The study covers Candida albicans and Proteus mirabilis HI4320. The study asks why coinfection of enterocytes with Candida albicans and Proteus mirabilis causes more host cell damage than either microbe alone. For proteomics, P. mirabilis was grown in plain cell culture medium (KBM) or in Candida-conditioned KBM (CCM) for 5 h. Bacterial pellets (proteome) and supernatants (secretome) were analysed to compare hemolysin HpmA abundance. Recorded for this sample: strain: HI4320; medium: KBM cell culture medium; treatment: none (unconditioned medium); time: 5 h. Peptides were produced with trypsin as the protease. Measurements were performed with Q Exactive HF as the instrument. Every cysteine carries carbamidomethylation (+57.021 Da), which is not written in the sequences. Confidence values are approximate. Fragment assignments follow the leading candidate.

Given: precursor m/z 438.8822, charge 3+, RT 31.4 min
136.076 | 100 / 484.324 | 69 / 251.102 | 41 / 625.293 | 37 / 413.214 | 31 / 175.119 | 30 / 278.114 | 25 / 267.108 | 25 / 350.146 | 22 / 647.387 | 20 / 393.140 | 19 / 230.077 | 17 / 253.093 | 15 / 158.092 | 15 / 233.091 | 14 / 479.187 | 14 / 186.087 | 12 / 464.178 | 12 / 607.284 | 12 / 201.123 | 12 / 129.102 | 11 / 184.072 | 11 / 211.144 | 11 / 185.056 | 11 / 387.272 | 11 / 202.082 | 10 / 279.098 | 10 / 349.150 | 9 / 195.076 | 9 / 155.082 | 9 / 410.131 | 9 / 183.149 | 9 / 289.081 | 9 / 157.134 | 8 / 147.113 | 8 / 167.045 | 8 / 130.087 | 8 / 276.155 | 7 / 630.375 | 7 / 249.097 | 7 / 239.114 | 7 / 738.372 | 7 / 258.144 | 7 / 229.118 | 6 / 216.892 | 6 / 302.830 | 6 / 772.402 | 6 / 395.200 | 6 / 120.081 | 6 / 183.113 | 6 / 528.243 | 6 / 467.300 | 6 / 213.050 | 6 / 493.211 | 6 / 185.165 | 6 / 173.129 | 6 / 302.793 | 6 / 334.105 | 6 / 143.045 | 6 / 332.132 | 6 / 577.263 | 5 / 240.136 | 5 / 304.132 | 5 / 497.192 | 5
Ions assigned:
| m/z | ion |
|---|---|
| 147.113 | y1 +K |
| 276.155 | y2 +E |
| 413.214 | y3 +H |
| 528.243 | y4 +D |
| 625.293 | y5 +P |
| 738.372 | y6 +L |
| 229.118 | b2 +ID |
| 577.263 | b5 +YNA |
| 129.102 | y1-H2O |
| 130.087 | y1-NH3 |
| 258.144 | y2-H2O |
| 395.200 | y3-H2O |
| 607.284 | y5-H2O |
| 201.123 | a2 |
| 349.150 | int YNA |
| 350.146 | int PDH |
| 464.178 | int DYNA |
| 479.187 | int PDHE |
| 136.076 | Y immonium |
Shortlist:
1) IDYNALPDHEK: 99%
Modified residues: none; Molecular formula: C58H87N15O20; Calculated monoisotopic mass: 1313.6252 Da; Cleavages seen: 7 of 10; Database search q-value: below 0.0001; Source protein: ribonucleoside-diphosphate reductase (nrdB, B4EZ32); Location: 61-71; Species: Proteus mirabilis; Order taken from the database: I1-D2, Y3-A5
Probably co-isolated: NDYPLVR (2+, m/z 438.73): y1 175.119, b2 230.077, y3 387.272, b3 393.140, y4 484.324, y5 647.387